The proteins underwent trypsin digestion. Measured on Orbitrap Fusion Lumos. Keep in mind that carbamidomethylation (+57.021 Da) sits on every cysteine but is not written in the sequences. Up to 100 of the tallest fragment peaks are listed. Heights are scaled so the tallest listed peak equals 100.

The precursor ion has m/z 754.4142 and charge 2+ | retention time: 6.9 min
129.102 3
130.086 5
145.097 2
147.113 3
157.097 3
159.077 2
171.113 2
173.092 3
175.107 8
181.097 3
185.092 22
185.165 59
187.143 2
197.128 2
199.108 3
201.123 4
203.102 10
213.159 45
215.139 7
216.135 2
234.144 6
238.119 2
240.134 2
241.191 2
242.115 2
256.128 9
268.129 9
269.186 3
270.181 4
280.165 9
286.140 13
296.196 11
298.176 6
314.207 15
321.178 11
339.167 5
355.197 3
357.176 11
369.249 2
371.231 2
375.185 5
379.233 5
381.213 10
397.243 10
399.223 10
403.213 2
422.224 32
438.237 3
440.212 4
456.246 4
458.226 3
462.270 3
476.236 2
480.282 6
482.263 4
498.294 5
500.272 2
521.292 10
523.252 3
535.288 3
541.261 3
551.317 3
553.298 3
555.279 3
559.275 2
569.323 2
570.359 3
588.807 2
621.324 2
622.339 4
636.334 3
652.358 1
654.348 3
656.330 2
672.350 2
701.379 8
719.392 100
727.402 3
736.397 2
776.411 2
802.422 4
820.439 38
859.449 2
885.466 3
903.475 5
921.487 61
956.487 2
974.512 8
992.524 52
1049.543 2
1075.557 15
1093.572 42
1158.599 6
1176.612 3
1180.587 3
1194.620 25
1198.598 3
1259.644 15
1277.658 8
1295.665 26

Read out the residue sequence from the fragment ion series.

Precursor m/z 754.4142, charge 2+, neutral mass 1506.814 Da.

Stepping through the y ions from the C-terminus, beginning from water plus a proton (19.018):
y1 147.113: +128.095 = K
y2 234.144: +87.031 = S
y3 321.178: +87.034 = S
y4 422.224: +101.046 = T
y5 521.292: +99.068 = V
y6 622.339: +101.047 = T
y7 719.392: +97.053 = P
y8 820.439: +101.047 = T
y9 921.487: +101.048 = T
y10 992.524: +71.037 = A
y11 1093.572: +101.048 = T
y12 1194.620: +101.048 = T
y13 1295.665: +101.045 = T
Step from the last y ion to MH+: 212.16 = a gap that fits L/I + V (order open)

b series, read from the N-terminus, beginning at a proton (1.007):
b2 213.159: +212.152 = a gap that fits L/I + V (order open)
b3 314.207: +101.048 = T

Sequence with mass gaps: {212.152}TTTATTPTVTSSK.

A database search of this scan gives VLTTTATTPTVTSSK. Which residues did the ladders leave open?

VL weighs 212.152, for the gap of 212.152.
Calculated mass 1506.814 Da; observed 1506.814 Da.

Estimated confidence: 99%
Fragment assignments: 129.102 y1-18; 130.086 y1-17; 145.097 int. TA-28; 147.113 y1; 171.113 int. TP-28; 173.092 int. TA; 175.107 int. TT-28; 181.097 int. TP-18; 185.092 int. TT-18; 185.165 a2; 187.143 int. LT-28; 197.128 int. LT-18; 199.108 int. TP; 201.123 int. TV; 203.102 int. TT; 213.159 b2; 215.139 int. LT; 216.135 y2-18; 234.144 y2; 280.165 int. PTV-18; 296.196 b3-18; 298.176 int. PTV; 314.207 b3; 321.178 y3; 375.185 int. TTTA; 397.243 b4-18; 399.223 int. TPTV; 422.224 y4; 498.294 b5-18; 521.292 y5; 569.323 b6-18; 588.807 y12-18(2+); 622.339 y6; 701.379 y7-18; 719.392 y7; 802.422 y8-18; 820.439 y8; 903.475 y9-18; 921.487 y9; 974.512 y10-18; 992.524 y10; 1075.557 y11-18; 1093.572 y11; 1176.612 y12-18; 1194.620 y12; 1277.658 y13-18; 1295.665 y13